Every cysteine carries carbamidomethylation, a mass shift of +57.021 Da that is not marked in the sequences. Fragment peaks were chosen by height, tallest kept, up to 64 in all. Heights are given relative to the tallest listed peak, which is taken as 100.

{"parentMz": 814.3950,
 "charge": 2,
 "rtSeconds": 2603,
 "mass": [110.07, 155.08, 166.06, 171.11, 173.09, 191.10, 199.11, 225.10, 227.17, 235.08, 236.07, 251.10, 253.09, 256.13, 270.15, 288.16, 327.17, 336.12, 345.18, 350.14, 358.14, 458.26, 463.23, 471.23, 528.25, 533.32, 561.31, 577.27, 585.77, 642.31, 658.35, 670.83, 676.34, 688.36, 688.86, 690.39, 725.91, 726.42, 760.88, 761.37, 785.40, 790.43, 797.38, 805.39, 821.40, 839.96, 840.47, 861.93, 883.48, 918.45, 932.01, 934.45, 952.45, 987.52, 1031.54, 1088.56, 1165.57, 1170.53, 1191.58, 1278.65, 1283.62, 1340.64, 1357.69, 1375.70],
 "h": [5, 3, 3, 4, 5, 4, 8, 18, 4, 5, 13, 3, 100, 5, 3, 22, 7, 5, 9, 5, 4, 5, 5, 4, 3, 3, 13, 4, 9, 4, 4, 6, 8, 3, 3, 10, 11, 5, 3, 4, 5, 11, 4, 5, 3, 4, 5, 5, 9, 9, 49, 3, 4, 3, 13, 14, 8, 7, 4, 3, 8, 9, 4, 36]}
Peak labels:
ion	m/z
y2 +TA	191.10
y3 +P	288.16
y4 +G	345.18
y5 +L	458.26
y9	952.45
y12 +GGV	1165.57
y13 +L	1278.65
y14 +P	1375.70
y14++	688.36
b2 +DH	253.09
b3 +P	350.14
b4 +L	463.23
b6 +GG	577.27
b7 +V	676.34
b11	1170.53
b11++	585.77
b12 +L	1283.62
b12++	642.31
b13 +G	1340.64
b13++	670.83
y2-H2O	173.09
y3-H2O	270.15
y4-H2O	327.17
y8-H2O	797.38
y9-H2O	934.45
y14-H2O	1357.69
b2-H2O	235.08
b15-H2O++	760.88
a2	225.10
prec-H2O++	805.39
GP internal	155.08
LG internal	171.11
PT internal	199.11
GPT internal	256.13
PME internal	358.14
PMEL internal	471.23
PMELG internal	528.25
PLGGVH internal	561.31
imm. H	110.07
y14++ isotope	688.86
b15-H2O++ isotope	761.37
Proposed peptide: DHPLGGVHPMELGPTA
Confidence: firm, 99%
Other candidates: n/a
Chemical formula: C71H110N20O22S; Theoretical neutral mass: 1626.7824 Da; Backbone bonds with an ion: 9 of 15; Protein: Disintegrin and metalloproteinase domain-containing protein 33 (ADAM33, Q9BZ11); Organism: Homo sapiens; Order not shown by the fragments: D1-H2, H8-E11, T15-A16

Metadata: Sampled organism(s): Homo sapiens. Tandem mass spectra were obtained by HCD.